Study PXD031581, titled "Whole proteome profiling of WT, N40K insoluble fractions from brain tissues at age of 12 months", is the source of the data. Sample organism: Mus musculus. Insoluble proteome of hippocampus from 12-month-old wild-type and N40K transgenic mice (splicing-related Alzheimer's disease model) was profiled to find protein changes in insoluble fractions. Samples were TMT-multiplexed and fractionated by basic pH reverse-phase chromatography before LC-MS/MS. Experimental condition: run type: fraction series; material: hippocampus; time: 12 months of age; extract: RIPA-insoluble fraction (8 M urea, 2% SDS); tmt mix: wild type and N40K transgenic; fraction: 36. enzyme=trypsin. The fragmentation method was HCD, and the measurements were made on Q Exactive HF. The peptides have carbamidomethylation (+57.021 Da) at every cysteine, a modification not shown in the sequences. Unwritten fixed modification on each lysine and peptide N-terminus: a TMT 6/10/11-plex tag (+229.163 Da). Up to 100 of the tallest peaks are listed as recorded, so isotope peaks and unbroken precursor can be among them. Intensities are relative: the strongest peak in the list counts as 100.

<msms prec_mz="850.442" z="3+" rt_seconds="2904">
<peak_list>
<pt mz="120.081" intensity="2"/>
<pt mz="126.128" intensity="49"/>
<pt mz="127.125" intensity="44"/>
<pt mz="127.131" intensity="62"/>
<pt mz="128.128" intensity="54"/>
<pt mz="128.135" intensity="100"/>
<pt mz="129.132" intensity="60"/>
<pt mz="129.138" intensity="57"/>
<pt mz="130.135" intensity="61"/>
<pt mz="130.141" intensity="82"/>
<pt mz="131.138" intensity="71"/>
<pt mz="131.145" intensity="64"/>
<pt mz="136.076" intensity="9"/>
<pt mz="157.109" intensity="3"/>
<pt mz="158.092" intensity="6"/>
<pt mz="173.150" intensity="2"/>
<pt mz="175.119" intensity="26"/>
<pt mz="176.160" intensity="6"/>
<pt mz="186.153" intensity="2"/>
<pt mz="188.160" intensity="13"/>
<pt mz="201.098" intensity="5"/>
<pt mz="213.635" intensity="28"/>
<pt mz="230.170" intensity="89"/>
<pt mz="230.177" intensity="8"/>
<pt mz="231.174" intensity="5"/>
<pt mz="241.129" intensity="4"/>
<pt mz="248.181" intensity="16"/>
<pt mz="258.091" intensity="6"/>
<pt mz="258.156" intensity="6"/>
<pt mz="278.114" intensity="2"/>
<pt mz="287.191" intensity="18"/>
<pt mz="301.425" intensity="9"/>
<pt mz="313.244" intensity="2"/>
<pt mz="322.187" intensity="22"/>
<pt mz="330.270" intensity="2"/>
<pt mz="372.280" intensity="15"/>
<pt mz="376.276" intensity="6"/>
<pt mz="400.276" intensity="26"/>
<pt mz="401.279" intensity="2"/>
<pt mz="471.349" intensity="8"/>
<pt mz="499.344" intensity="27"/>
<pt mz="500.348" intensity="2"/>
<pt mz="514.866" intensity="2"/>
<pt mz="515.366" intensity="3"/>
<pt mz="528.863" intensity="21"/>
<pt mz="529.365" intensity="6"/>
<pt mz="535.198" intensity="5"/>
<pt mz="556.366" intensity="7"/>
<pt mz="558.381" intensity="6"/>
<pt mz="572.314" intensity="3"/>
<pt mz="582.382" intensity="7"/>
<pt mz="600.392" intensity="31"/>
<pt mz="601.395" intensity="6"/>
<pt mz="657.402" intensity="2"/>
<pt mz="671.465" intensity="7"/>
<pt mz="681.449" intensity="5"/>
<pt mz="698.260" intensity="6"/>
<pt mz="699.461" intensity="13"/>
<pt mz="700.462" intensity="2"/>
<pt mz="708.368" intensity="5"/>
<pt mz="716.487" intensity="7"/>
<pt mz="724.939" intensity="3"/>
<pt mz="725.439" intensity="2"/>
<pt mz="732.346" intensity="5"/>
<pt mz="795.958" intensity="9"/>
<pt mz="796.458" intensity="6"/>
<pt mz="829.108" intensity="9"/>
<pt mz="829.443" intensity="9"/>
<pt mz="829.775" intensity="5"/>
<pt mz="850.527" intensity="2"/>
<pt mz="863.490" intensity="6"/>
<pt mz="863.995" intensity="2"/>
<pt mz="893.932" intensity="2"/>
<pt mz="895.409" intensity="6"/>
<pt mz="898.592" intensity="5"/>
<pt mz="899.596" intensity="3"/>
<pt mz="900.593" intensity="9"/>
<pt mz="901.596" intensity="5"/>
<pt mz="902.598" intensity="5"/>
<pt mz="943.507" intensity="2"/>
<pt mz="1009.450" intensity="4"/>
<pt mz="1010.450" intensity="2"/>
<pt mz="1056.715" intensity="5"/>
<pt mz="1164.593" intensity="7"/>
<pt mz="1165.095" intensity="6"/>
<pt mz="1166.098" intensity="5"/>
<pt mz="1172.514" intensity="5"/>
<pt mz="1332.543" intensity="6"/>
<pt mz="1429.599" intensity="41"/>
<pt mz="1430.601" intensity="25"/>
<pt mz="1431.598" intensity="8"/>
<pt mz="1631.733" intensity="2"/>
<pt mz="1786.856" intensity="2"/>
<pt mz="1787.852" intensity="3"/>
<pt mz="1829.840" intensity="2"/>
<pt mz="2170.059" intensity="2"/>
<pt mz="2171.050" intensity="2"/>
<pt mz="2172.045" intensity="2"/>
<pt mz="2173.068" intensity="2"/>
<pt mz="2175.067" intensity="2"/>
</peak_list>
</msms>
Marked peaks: 126.128 reporter | 127.125 reporter | 127.131 reporter | 128.128 reporter | 128.135 reporter | 129.132 reporter | 129.138 reporter | 130.135 reporter | 130.141 reporter | 131.138 reporter | 131.145 reporter | 136.076 immonium Y | 157.109 y1-H2O+ | 158.092 y1-NH3+ | 175.119 y1+ | 230.170 cleaved tag | 231.174 cleaved tag isotope | 258.156 y2-CH4SO+ | 287.191 b1+ | 372.280 a2+ | 400.276 b2+ | 401.279 b2+ isotope | 471.349 a3+ | 499.344 b3+ | 500.348 b3+ isotope | 528.863 b6++ | 529.365 b6++ isotope | 535.198 int PCYN | 558.381 int TVK | 572.314 y5-CH4SO+ | 582.382 b4-H2O+ | 600.392 b4+ | 601.395 b4+ isotope | 657.402 b8++ | 671.465 a5+ | 681.449 b5-H2O+ | 698.260 int PCYNY | 699.461 b5+ | 700.462 b5+ isotope | 732.346 y6-CH4SO+ | 795.958 b10++ | 796.458 b10++ isotope | 829.108 parent-CH4SO+++ | 829.443 parent-CH4SO+++ isotope | 829.775 parent-CH4SO+++ 2nd isotope | 895.409 y7-CH4SO+ | 1009.450 y8-CH4SO+ | 1010.450 y8-CH4SO+ isotope | 1056.715 b6+ | 1172.514 y9-CH4SO+ | 1332.543 y10-CH4SO+ | 1429.599 y11-CH4SO+ | 1430.601 y11-CH4SO+ isotope | 1431.598 y11-CH4SO+ 2nd isotope | 1786.856 y12-CH4SO+ | 1787.852 y12-CH4SO+ isotope
Likeliest peptide: GLVTVKPCYNYCSNIM(ox)R
Probability: 0.99
Other candidates: none close
Calculated monoisotopic mass: 2548.3006 Da; Residues the ladder does not order: P7-C8, Y9-N10, Y11-M16